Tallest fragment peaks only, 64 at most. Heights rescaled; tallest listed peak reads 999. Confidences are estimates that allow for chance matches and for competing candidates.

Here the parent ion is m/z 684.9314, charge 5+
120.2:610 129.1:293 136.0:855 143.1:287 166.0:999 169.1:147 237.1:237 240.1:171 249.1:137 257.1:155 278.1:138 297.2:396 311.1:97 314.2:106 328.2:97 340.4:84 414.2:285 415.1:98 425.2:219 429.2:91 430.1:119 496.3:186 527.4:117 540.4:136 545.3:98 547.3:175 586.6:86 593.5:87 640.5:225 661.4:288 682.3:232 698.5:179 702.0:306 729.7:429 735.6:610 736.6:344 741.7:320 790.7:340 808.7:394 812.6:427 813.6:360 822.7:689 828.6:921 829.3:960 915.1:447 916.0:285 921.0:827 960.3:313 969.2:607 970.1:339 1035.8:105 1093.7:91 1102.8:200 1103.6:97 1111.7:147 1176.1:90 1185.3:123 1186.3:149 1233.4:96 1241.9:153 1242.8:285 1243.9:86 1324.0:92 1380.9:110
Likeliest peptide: EFHLEYDKLEERPHLPSTFNYNPAQQAF, 0.99
PTMs: none
Error: -0.1 ppm
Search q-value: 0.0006
Observed mass: 3419.621 Da
Peak assignments:
mz,ion
166.0,y1
237.1,y2
661.4,y6
414.2,b3
527.4,b4
969.2,b15^2
1111.7,b18^2
741.7,b18^3
1185.3,b19^2
790.7,b19^3
1241.9,b20^2
828.6,b20^3
1324.0,b21^2
1380.9,b22^2
921.0,b22^3
547.3,y5-NH3
1102.8,b18-H2O^2
1176.1,b19-H2O^2
1233.4,b20-H2O^2
249.1,a2
120.2,imm. F
136.0,imm. Y
415.1,b3 isotope

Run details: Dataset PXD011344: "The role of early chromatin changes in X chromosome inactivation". Taxon: Mus musculus. Recorded for this sample: strain: TX1072 female embryonic stem cell line or derived clone; material: embryonic stem cell nuclear extract; extract: anti-FLAG immunoprecipitation, on-bead digest. Protease for the digest: trypsin. MS instrument: Orbitrap Fusion | fragmentation: HCD. MS2 resolution: low (0.5 m/z tolerance).